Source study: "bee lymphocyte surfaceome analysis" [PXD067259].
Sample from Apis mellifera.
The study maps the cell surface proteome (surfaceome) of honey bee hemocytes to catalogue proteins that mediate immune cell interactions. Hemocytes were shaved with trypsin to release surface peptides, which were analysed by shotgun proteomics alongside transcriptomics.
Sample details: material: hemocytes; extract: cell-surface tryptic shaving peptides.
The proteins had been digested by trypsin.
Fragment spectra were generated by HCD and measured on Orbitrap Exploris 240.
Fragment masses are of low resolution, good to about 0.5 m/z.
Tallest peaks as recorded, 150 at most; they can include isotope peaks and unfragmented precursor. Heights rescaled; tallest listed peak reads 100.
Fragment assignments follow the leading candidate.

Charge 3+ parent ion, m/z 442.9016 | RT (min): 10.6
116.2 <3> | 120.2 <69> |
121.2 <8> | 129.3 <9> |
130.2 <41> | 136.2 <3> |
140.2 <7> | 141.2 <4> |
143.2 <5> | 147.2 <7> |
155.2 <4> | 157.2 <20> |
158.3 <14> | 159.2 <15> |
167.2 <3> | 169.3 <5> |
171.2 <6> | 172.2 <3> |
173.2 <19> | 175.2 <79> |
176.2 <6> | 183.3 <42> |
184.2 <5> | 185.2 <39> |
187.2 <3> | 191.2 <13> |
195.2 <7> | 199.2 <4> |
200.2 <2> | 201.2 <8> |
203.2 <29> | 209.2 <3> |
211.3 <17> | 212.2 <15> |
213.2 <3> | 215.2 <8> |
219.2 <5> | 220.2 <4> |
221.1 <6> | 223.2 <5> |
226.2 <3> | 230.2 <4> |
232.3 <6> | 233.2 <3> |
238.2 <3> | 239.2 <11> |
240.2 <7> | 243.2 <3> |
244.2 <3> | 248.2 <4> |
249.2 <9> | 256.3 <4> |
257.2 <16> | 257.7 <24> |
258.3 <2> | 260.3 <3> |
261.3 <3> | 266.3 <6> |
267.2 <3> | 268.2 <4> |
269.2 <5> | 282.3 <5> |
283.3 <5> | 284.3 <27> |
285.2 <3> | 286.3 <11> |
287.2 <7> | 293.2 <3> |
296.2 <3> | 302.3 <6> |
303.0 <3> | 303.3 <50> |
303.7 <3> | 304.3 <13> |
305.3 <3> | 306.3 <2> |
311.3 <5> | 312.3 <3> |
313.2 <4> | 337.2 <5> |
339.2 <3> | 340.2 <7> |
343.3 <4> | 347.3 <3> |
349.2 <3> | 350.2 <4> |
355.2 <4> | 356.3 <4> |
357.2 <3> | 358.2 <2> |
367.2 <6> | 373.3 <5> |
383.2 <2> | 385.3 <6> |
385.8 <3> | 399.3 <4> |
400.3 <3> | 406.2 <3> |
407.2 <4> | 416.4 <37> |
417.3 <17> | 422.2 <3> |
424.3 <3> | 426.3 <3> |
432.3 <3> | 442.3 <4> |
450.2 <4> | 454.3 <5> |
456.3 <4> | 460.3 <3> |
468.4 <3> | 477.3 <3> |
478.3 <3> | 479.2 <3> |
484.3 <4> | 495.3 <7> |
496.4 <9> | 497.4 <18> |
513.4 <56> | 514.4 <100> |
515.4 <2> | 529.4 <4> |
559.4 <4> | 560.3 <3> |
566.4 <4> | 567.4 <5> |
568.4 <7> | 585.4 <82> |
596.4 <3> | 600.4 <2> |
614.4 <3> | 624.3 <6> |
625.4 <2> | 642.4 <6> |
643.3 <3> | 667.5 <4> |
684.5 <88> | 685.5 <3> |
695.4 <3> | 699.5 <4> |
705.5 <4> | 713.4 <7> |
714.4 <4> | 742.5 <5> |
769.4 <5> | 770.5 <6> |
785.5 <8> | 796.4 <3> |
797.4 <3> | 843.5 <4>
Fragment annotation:
585.4	b5
175.2	y1
120.2	imm. F
513.4	y5
303.3	y3
416.4	y4
157.2	y1-H2O
257.2	y5 2+
191.2	a2
286.3	y3-NH3
496.4	y5-NH3
713.4	b7
232.3	y2
642.4	b6
219.2	b2
742.5	y8
484.3	b4
843.5	y9
714.4	b7 isotope
643.3	b6 isotope
347.3	b3
Match: FAQHTGATPIAGR
Assignment confidence: 99%
Modifications: none
Intensity explained: 33%
Cleavages seen: 11 of 12
Organism: Apis mellifera
Measured neutral mass: 1325.683 Da
Order taken from the database: F1-A2